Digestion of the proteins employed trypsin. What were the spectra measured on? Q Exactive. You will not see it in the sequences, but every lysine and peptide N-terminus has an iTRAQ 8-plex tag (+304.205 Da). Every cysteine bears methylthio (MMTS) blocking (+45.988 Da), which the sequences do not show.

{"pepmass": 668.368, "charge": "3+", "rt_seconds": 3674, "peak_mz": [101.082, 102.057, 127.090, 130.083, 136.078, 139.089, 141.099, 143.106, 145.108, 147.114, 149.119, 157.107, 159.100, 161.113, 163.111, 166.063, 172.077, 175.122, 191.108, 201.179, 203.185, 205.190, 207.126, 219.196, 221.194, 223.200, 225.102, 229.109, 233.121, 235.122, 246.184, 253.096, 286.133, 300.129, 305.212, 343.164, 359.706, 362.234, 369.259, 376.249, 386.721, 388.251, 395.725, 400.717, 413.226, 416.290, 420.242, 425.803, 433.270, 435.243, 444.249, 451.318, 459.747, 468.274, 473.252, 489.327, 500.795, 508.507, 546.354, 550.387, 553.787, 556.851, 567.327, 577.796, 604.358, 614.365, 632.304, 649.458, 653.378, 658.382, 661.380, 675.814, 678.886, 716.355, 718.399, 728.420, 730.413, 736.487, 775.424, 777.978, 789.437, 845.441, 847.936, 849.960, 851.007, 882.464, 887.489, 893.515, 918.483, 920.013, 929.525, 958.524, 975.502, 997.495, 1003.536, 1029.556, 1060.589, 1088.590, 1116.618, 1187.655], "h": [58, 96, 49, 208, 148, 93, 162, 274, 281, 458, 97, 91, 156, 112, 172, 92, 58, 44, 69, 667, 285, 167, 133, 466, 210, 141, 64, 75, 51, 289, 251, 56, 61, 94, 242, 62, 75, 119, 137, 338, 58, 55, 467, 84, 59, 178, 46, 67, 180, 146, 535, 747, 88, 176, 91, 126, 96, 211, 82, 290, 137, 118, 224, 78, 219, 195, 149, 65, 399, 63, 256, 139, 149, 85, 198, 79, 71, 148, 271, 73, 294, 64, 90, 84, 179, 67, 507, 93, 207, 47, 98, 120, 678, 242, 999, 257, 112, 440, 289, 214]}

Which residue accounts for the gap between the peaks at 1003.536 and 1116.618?
The spacing comes out at 113.082. That corresponds to leucine or isoleucine (L/I), residue mass 113.084.

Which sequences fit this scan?
1) GALDGGLDIPHSDK, good, 90%

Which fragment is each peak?
451.318 [y1]; 653.378 [y3]; 395.725 [y4^2+]; 887.489 [y5]; 444.249 [y5^2+]; 500.795 [y6^2+]; 362.234 [b1]; 433.270 [b2]; 546.354 [b3]; 661.380 [b4]; 718.399 [b5]; 775.424 [b6]; 1003.536 [b8]; 1116.618 [b9]; 386.721 [y4-H2O^2+]; 435.243 [y5-H2O^2+]; 343.164 [internal-LDGG]; 305.212 [intact tag]

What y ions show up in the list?
y1, y3, y4, y5 and y6.